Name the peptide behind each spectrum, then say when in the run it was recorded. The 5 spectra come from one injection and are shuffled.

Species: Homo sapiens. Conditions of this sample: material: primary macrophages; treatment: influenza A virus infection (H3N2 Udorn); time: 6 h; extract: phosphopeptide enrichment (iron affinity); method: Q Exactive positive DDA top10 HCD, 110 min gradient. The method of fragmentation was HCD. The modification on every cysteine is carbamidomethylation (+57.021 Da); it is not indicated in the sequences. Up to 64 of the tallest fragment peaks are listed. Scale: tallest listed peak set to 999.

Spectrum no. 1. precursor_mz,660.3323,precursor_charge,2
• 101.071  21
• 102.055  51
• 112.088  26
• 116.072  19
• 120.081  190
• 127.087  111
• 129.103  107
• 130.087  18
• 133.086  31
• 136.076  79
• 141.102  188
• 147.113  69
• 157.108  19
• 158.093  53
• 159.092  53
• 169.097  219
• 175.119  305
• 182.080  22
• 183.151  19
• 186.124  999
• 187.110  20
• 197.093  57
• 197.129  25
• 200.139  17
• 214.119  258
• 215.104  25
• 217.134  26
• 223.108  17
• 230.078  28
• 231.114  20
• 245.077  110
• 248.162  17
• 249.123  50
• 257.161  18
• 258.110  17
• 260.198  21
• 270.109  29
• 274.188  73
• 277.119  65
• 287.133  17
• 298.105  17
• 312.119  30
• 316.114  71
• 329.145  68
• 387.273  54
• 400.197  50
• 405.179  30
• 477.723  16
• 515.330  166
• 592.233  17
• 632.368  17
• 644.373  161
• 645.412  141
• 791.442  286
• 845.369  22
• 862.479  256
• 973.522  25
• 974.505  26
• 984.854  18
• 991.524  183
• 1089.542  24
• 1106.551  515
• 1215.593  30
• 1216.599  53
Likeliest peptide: NVDEAFEQLVR
Probability: 0.99
Ion assignments:
a2 186.124
y9 1106.551
y1 175.119
y6 791.442
b2 214.119
y7 862.479
imm(F) 120.081
y8 991.524
y4 515.330
y5 644.373
int. DE 245.077
y2 274.188
int. DEA 316.114
b3 329.145
int. FE 277.119
b2-NH3 197.093
y3 387.273
y1-NH3 158.093
imm(E) 102.055
int. FE-CO 249.123
b3-NH3 312.119
int. FEQ 405.179
imm(R-NH3) 112.088
int. VD 215.104
imm(Q) 101.071
int. VD-CO 187.110
y1-H2O 157.108
y2-NH3 257.161
int. DEA-H2O 298.105
int. EQ 258.110
Recorded at 79.7 min

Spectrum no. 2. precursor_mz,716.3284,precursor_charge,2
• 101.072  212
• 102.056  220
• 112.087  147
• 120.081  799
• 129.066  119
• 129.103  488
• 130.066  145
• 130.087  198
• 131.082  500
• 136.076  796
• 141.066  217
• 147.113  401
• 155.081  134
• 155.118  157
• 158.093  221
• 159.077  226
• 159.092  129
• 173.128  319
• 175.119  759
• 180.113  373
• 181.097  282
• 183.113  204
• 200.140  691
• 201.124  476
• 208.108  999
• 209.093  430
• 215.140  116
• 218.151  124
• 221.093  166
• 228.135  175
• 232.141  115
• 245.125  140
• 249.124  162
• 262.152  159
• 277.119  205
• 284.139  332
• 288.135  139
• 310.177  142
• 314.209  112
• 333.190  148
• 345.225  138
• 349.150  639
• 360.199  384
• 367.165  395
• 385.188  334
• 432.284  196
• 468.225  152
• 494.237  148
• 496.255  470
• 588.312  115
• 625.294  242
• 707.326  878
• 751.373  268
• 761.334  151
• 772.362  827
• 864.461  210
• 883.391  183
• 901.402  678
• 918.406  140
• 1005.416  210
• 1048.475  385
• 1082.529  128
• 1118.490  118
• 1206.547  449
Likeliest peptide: QPGTFEFEYASR
Probability: 0.99
Ion assignments:
b2-H2O 208.108
p-H2O²⁺ 707.326
y6 772.362
imm(F) 120.081
imm(Y) 136.076
y1 175.119
y7 901.402
int. GT-CO 131.082
y4 496.255
y10 1206.547
b2-NH3 209.093
b4-NH3 367.165
y8 1048.475
y5 625.294
int. GT 159.077
y1-NH3 158.093
imm(E) 102.056
int. GT-H2O 141.066
a1 101.072
int. FE 277.119
y7-H2O 883.391
int. TF 249.124
y2 262.152
y3 333.190
imm(R-NH3) 112.087
b8-H2O 918.406
y2-NH3 245.125
int. PG 155.081
Recorded at 65.6 min

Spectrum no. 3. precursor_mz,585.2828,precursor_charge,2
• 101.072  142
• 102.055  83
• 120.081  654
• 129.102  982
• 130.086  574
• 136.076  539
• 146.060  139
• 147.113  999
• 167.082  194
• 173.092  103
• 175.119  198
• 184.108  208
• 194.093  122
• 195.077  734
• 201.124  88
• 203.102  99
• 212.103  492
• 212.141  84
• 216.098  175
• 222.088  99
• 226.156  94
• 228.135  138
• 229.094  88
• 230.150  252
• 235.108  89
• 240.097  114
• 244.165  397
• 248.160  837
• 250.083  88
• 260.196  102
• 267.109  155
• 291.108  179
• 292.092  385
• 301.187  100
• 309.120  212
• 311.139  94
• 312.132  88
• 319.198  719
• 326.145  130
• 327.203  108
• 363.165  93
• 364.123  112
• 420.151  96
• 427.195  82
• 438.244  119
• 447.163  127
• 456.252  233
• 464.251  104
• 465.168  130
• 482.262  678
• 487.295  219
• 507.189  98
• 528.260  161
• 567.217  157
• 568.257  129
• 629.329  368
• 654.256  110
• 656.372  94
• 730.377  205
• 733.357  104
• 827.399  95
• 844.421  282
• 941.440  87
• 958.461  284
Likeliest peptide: NPNNTFYATK
Probability: 0.99
Ion assignments:
y1 147.113
y1-H2O 129.102
y2 248.160
b2-NH3 195.077
y3 319.198
y4 482.262
imm(F) 120.081
y1-NH3 130.086
imm(Y) 136.076
b2 212.103
y5 629.329
y8 958.461
y7 844.421
y2-H2O 230.150
b3-NH3 309.120
a2 184.108
y6 730.377
int. NT 216.098
y9²⁺ 528.260
b3 326.145
b2-H2O 194.093
y4-H2O 464.251
int. AT 173.092
y3-H2O 301.187
y7-NH3 827.399
int. FY 311.139
int. NTF 363.165
int. YA 235.108
int. NN 229.094
y8-NH3 941.440
int. PNNT 427.195
Recorded at 34.1 min

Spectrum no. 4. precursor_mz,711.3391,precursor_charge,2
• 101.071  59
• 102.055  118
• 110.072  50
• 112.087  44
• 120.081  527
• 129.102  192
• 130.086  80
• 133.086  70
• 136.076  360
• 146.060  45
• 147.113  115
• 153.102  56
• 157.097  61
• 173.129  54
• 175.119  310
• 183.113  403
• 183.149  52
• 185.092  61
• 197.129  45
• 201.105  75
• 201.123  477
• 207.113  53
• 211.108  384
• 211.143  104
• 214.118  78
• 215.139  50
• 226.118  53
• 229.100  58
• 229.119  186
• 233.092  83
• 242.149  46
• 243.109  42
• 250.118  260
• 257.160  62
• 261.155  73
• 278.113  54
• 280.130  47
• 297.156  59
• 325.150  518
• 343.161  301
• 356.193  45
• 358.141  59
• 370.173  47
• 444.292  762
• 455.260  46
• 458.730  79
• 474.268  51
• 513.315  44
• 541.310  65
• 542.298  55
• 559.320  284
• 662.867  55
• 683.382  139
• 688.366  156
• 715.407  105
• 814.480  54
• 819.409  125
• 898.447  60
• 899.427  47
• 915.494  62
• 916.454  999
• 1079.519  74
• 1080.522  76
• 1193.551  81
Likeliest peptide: EVNYPMEN[+0.9840]GIVR
Probability: 0.99
Ion assignments:
y8 916.454
y4 444.292
b3-H2O 325.150
a2 201.123
b2-H2O 211.108
imm(Y) 136.076
y1 175.119
b3 343.161
y5 559.320
int. NY-CO 250.118
b2 229.119
y6 688.366
y7 819.409
a1 102.055
y10 1193.551
y8²⁺ 458.730
int. VN 214.118
y9+i 1080.522
int. PM-CO 201.105
y9 1079.519
y2-NH3 257.160
y8-H2O 898.447
int. PME 358.141
int. PM 229.100
y5-NH3 542.298
int. NY 278.113
y8-NH3 899.427
imm(R-NH3) 112.087
Recorded at 59.0 min

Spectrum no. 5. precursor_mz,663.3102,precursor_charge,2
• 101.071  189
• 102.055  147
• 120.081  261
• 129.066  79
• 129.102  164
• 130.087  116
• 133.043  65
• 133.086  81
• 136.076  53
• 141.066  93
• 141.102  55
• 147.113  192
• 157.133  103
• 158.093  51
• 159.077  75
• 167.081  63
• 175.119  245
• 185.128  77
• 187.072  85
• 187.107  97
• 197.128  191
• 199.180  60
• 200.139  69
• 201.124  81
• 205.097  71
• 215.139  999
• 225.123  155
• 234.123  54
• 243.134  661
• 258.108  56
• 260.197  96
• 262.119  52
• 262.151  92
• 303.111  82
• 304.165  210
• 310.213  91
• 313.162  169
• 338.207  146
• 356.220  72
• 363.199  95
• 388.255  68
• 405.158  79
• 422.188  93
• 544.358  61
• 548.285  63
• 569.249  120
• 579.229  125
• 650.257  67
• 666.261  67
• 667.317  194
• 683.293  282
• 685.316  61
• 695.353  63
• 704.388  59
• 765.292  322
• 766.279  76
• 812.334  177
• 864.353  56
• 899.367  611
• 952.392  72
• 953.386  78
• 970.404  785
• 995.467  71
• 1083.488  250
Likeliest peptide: ELIASENFCSR
Probability: 0.99
Ion assignments:
a2 215.139
y8 970.404
b2 243.134
y7 899.367
y5 683.293
imm(F) 120.081
y9 1083.488
y1 175.119
y6 812.334
b2-H2O 225.123
a1 102.055
b3-H2O 338.207
y4 569.249
int. IA-CO 157.133
int. AS-H2O 141.066
y2 262.151
y3-NH3 405.158
y8-NH3 953.386
int. IA 185.128
int. AS 159.077
b3 356.220
y8-H2O 952.392
y5-NH3 666.261
imm(C(cam)) 133.043
int. NF-CO 234.123
int. NF 262.119
y1-NH3 158.093
Recorded at 53.4 min